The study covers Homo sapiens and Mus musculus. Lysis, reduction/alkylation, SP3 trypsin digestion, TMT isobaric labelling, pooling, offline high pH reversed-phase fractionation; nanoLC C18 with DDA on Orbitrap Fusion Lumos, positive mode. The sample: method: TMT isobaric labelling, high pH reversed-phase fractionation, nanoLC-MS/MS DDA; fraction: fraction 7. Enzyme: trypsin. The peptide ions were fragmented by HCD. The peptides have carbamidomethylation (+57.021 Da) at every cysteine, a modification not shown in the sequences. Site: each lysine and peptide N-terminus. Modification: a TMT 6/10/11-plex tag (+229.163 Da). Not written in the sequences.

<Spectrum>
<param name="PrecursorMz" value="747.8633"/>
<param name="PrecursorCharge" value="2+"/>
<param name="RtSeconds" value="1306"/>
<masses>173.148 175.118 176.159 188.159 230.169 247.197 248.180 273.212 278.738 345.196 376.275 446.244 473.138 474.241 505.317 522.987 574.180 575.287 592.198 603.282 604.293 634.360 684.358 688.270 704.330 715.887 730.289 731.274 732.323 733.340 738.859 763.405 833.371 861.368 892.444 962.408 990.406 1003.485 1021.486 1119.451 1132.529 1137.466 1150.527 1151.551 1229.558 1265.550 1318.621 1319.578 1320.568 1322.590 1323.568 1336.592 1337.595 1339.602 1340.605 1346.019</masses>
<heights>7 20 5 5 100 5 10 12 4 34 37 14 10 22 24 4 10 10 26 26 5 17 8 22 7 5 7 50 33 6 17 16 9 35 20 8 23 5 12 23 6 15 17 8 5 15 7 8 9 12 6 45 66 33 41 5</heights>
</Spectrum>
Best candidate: DEEEEEEK
Estimated confidence: 99%
Molecular formula: C56[13C]8H101N11[15N]2O27 | Theoretical neutral mass: 1493.7139 Da | Precursor mass error: -1.2 ppm | Cleavages seen: 7 of 7 | Residues the ladder does not order: none
Marked peaks: tag ion = 230.169, y1 = 376.275, b5 = 861.368, b1 = 345.196, b4 = 732.323, b3 = 603.282, y2 = 505.317, b7 = 1119.451, b6 = 990.406, b2 = 474.241, y5 = 892.444, y3 = 634.360, y7 = 1150.527, precursor-H2O++ = 738.859, y4 = 763.405, a2 = 446.244, y6 = 1021.486, a3 = 575.287, a5 = 833.371, a6 = 962.408, a4 = 704.330, y7-H2O = 1132.529, y6-H2O = 1003.485